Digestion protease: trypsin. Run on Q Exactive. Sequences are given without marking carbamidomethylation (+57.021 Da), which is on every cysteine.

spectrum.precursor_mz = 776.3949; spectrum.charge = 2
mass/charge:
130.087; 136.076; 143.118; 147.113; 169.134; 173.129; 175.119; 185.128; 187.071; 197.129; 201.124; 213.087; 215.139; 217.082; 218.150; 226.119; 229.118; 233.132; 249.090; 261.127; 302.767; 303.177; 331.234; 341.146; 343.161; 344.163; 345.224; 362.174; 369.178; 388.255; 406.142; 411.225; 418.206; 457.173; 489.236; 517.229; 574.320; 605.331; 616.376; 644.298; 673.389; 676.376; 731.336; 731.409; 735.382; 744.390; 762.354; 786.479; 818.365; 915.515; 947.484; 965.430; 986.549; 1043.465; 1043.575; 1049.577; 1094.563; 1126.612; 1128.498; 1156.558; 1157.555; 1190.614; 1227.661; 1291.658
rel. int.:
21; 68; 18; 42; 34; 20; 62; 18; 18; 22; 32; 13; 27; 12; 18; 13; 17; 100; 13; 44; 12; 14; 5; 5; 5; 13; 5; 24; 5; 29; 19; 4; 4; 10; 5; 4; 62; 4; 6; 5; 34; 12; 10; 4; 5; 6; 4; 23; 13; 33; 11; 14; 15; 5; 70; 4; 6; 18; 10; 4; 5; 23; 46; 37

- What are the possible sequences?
  * M(ox)ITM(ox)GAEIVGEGLAK (confidence 0.99)

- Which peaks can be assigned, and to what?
    130.09 y1-NH3
  147.11 y1
  185.13 int. LA
  187.07 int. GE
  197.13 b2-CH4SO
  201.12 y2-NH3
  215.14 int. IT
  218.15 y2
  233.13 a2
  249.09 int. TM(ox)
  261.13 b2
  331.23 y3
  343.16 int. VGEG
  344.16 b3-H2O
  362.17 b3
  388.26 y4
  574.32 y6
  673.39 y7
  744.39 precursor-CH4SO^2
  786.48 y8
  915.52 y9
  986.55 y10
  1043.58 y11
  1126.61 y12-CH4SO
  1157.56 b12-CH4SO
  1190.61 y12
  1227.66 y13-CH4SO
  1291.66 y13

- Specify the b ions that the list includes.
  b2 and b3.

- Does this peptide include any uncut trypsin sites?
  The peptide contains none.